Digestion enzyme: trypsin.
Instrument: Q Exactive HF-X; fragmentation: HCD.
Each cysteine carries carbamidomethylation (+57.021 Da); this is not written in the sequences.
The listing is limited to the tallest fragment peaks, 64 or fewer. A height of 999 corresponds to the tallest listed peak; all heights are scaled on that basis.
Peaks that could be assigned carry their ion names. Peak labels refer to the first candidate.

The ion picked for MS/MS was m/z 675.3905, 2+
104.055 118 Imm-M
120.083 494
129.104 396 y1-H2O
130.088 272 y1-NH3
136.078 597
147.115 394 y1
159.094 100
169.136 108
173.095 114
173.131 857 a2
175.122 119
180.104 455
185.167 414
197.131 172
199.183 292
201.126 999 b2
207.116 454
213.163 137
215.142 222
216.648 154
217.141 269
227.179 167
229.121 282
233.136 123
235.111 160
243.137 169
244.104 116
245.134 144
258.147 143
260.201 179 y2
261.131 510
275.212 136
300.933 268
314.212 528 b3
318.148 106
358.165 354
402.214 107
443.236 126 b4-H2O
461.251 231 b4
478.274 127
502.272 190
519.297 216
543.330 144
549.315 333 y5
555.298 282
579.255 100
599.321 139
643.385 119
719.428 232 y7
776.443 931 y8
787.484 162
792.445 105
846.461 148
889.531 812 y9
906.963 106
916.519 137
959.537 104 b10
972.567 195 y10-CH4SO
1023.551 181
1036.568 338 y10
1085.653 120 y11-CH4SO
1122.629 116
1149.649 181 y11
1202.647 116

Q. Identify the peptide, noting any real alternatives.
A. SILM(+15.99)LGGIGTMLK (99%)

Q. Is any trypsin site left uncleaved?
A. Missed cleavages: none.

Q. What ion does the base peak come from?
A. For m/z 201.126, the assignment is b2: the first 2 residues (SI), charge 1+.

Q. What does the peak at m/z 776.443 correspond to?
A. At m/z 776.443: y8, corresponding to the last 8 residues (GGIGTMLK), charge 1+.

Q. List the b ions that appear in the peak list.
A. b2, b3, b4 and b10.